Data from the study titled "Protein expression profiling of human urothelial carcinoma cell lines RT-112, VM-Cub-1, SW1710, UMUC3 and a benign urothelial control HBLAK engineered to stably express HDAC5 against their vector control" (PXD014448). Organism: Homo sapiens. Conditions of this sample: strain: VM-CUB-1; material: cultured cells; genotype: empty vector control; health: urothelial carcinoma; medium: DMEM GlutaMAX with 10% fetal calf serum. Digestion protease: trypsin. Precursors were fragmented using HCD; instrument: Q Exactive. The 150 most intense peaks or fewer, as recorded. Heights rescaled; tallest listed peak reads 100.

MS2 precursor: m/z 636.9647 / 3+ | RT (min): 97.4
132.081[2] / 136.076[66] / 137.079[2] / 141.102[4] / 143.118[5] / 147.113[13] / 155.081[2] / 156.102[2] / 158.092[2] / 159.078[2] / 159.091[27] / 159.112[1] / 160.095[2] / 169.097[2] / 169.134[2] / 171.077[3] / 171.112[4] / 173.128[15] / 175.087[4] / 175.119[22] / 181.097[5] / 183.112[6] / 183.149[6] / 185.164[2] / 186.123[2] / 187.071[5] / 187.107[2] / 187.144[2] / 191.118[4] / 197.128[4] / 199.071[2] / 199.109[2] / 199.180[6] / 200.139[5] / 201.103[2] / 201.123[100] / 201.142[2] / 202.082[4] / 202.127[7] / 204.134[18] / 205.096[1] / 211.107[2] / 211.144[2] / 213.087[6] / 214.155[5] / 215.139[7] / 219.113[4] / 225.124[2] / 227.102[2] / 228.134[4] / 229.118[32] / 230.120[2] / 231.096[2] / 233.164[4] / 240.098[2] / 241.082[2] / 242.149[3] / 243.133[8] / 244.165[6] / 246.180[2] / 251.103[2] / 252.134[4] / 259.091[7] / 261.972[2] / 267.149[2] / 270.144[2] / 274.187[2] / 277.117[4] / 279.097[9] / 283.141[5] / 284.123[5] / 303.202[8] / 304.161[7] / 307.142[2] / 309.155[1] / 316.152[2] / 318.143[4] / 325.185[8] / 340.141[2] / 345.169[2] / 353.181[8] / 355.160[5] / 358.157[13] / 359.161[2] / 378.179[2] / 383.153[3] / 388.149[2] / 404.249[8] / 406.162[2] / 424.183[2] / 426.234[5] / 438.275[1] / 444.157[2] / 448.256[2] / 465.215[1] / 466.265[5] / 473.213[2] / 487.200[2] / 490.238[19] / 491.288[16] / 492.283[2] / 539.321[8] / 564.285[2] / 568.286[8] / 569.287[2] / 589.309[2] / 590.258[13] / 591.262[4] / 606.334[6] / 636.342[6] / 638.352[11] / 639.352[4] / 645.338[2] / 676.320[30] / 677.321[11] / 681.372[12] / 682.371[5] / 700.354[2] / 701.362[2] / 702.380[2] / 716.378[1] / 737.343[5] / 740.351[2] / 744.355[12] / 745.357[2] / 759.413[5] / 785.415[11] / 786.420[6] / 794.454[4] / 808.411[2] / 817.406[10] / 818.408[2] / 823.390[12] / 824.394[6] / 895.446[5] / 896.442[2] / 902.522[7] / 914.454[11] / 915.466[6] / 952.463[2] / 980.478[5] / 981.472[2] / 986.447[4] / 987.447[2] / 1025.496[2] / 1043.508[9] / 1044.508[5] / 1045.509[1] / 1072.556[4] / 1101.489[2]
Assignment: (ac)-M(ox)LQTLYDYFWWER, 90%
Mods: acetylation on the N-terminus and oxidation on M1 | Precursor error: +8.9 ppm | Species: Homo sapiens
Marked peaks:
136.076  imm. Y
137.079  imm. Y isotope
158.092  y1-NH3
159.091  imm. W
160.095  imm. W isotope
175.119  y1
304.161  y2
473.213  y3-NH3
490.238  y3
645.338  b5
676.320  y4
677.321  y4 isotope
823.390  y5
824.394  y5 isotope
986.447  y6
987.447  y6 isotope
1101.489  y7
Probably co-isolated: DLEEFFSTVGK [z=2] - y1 147.113, y2 204.134, b2 229.118, y3 303.202, y4 404.249, b4 487.200, y6 638.352, y7 785.415, y8 914.454, y9 1043.508